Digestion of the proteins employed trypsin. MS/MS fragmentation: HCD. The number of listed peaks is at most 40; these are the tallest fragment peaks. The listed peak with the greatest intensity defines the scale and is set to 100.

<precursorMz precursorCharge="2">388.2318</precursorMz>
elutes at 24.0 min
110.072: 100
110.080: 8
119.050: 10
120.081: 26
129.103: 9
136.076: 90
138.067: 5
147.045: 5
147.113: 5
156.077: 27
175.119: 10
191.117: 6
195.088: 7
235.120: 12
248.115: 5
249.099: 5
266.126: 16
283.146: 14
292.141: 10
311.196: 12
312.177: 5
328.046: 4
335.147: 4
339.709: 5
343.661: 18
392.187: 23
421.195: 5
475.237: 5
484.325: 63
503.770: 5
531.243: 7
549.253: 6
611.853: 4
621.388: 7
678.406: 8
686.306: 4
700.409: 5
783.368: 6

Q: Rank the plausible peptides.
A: PGHPVLR, probability 0.95

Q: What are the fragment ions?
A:
ion	m/z
y(1)	175.119
y(4)	484.325
y(5)	621.388
y(5)++	311.196
y(6)	678.406
y(6)++	339.709
b(3)	292.141
Imm-H	110.072

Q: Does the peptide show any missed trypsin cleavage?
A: None were missed.

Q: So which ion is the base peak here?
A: The peak at m/z 110.072 belongs to Imm-H, i.e. the immonium ion of histidine.

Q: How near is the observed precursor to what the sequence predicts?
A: The calculated m/z equals 388.2323; accordingly, the error equals -1.3 ppm.

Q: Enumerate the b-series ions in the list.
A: b3.